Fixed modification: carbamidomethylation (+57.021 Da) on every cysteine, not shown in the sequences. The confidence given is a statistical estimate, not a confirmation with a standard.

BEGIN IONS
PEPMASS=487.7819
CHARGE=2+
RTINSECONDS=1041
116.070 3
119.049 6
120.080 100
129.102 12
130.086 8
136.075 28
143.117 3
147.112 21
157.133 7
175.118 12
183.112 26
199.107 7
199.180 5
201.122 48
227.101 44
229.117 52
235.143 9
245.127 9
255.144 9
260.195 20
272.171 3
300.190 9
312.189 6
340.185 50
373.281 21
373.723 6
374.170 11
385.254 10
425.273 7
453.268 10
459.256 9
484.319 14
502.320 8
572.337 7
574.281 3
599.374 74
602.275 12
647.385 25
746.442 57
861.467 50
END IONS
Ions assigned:
147.11 y1 +K
260.20 y2 +L
373.28 y3 +I
502.32 y4 +E
599.37 y5 +P
300.19 y5^2
746.44 y6 +F
373.72 y6^2
861.47 y7 +D
229.12 b2 +ID
602.28 b5 +FPE
129.10 y1-18
130.09 y1-17
201.12 a2
574.28 a5
199.11 internal-PE-28
227.10 internal-PE
245.13 internal-FP
340.19 internal-PEI
374.17 internal-FPE
453.27 internal-PEIL
120.08 immonium F
Putative peptide: IDFPEILK 0.99
Modifications: none
Chemical formula: C47H75N9O13
Calculated monoisotopic mass: 973.5484 Da
Explained intensity: 77%
Protein: NACHT domain-containing protein (DDB_G0293032, Q54CE3)
Position in protein: 495-502
Protein's organism: Dictyostelium discoideum
Observed mass: 973.549 Da

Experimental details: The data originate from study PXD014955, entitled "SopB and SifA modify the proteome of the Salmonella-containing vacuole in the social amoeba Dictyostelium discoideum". Organisms in this study: Dictyostelium discoideum and Salmonella enterica subsp. enterica serovar Typhimurium str. 14028S. Sample details: fraction: gel slice 3. For digestion, trypsin was used. MS instrument: Q Exactive | fragmentation: HCD.